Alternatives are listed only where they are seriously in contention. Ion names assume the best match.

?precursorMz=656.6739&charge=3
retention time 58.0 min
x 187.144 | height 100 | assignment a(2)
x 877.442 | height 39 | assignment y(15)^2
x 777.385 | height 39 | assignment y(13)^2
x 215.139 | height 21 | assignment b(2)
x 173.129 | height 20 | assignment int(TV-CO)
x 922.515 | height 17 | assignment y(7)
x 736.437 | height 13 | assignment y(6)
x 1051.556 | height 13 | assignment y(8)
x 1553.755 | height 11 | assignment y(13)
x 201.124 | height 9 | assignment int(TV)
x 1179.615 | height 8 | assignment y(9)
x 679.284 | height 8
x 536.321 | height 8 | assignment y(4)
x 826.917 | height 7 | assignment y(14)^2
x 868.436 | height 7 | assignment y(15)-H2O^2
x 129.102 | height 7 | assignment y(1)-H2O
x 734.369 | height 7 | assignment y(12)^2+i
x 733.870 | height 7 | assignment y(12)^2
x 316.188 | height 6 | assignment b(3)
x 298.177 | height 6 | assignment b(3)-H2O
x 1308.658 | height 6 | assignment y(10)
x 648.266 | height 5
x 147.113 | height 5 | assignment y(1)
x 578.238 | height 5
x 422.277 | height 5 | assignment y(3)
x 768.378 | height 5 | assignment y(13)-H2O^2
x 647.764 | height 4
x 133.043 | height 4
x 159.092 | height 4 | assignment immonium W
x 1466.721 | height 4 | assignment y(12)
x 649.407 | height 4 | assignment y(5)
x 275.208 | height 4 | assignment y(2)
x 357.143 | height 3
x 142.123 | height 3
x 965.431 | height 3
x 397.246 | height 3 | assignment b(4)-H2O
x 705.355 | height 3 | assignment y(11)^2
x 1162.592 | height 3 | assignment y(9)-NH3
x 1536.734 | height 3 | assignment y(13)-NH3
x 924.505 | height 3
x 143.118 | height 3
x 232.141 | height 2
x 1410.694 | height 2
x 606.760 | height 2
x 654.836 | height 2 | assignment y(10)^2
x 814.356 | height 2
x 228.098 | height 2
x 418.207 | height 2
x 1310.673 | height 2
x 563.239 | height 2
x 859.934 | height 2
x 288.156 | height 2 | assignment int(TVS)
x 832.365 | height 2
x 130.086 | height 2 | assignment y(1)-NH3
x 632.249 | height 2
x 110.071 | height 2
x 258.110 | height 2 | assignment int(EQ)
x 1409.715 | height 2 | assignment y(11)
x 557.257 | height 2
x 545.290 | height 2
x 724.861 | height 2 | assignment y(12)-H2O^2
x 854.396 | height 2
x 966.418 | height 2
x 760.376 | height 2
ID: TITVSGTEQEWSLNFKK
Estimated probability: 99%
Elemental formula: C88H138N22O29; Bonds covered: 15 of 16; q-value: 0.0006; Neutral mass: 1967.000 Da; Residues the ladder does not order: T1-I2

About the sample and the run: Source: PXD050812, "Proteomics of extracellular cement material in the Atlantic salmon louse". The sample under study is from Lepeophtheirus salmonis. Sample details: material: cement (egg string material); time: adult female; extract: SDS-PAGE gel band at 100 kDa. Proteolysis was carried out with trypsin. Precursors were fragmented using HCD; instrument: Orbitrap Eclipse.